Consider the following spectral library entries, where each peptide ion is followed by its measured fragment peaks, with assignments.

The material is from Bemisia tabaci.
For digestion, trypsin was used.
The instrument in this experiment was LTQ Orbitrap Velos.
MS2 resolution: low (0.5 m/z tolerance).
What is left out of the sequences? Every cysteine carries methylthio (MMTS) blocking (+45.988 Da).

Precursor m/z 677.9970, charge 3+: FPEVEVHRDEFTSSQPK
227.22 13
244.24 19
245.13 23 b2
374.36 25 b3
445.34 14
473.29 18
481.88 21
497.94 33 b8^2
546.14 27
546.94 15
554.00 22
555.31 48 b9^2
556.23 15
585.08 18
590.79 127
596.79 65
597.89 63
602.26 19
614.52 15
617.25 28
620.00 71 b10^2
620.89 14
623.10 37
623.91 21
629.25 999 y16^3 or b16^3
647.33 40 y6
660.21 37
661.37 16
662.30 17
666.22 76 y11^2
666.90 94
669.04 25
669.98 18
686.38 14
693.52 15
716.07 105 y12^2
716.96 23
735.43 16
737.79 14
743.91 18
755.05 19
769.54 40
771.47 32
774.09 122
780.56 224 y13^2
781.44 54
794.38 37 y7
799.37 16
812.52 14
821.47 33
822.45 17
830.08 253 y14^2
831.03 98
838.34 24 b7
839.54 24
877.34 18
885.66 99
886.45 69
894.59 417 y15^2
895.44 171
923.30 16
934.49 17
943.05 141 y16^2
943.91 47
Estimated confidence: 0.99

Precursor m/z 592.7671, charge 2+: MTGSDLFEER
205.10 56 a2
233.11 108 b2
274.34 39
304.36 64
313.50 59
359.58 27
377.52 26
402.45 32
426.46 38
433.34 124 y3
456.24 36
459.34 238
460.37 49
474.29 43
491.57 78
492.22 55 b5
500.44 154
510.39 26
518.34 35
527.33 189 y9^2
528.92 135
535.85 31
553.34 30
555.25 113
556.33 33
562.06 33
569.24 31
572.34 58
574.57 88
575.29 80
580.24 281 y4
581.24 66 y4 13C
583.83 999 parent-H2O^2
605.20 45 b6
612.28 30
628.63 87
629.39 198
630.33 60
666.26 54
693.34 123 y5
694.37 57 y5 13C
702.36 40
708.37 58
725.36 112
726.46 39
734.27 32 b7-H2O
752.35 30 b7
758.42 129
759.44 57
798.36 38
808.34 118 y6
809.35 29 y6 13C
871.43 102
872.44 57
881.30 35 b8
895.34 85 y7
910.44 61
911.39 26
952.31 670 y8
953.29 176 y8 13C
1009.56 38
1010.34 35 b9
1053.29 150
1054.32 59
Estimated confidence: 0.99

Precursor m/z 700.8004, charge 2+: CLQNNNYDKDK
235.10 109 a2
258.17 50
262.39 87
263.30 73
372.64 69
386.48 63
389.48 123
390.50 213
391.48 60
415.46 126
427.50 50
487.50 57
505.30 177 y4 or b4
517.22 113
552.04 162
552.84 163
561.08 663
561.78 165
569.92 229 y9^2
618.42 63
619.31 57
626.50 174 y10^2
627.49 65
631.98 84
643.72 62
651.51 60
668.37 129 y5
674.60 52
677.08 68
678.24 51
682.08 68
683.44 356
684.35 93
688.34 52
692.07 999 parent-H2O^2
692.77 235
782.35 136 y6
783.34 53 y6 13C
879.38 87 b7-NH3 or y7-NH3
880.34 58
896.31 318 y7 or b7
897.33 95
976.37 68
977.33 54
985.46 206
986.49 83
992.35 56 y8-H2O
993.32 255 b8-H2O or y8-NH3
994.27 152
995.29 57
1010.29 530 y8
1011.34 564 b8
1012.34 123 b8 13C
1104.35 66
1105.24 56
1120.33 54
1121.38 138 b9-H2O or y9-NH3
1122.42 83
1138.36 92 y9
1139.43 81
1237.37 52 b10-NH3
1254.31 212 b10
1255.35 95 b10 13C
1272.24 72
Estimated confidence: 0.99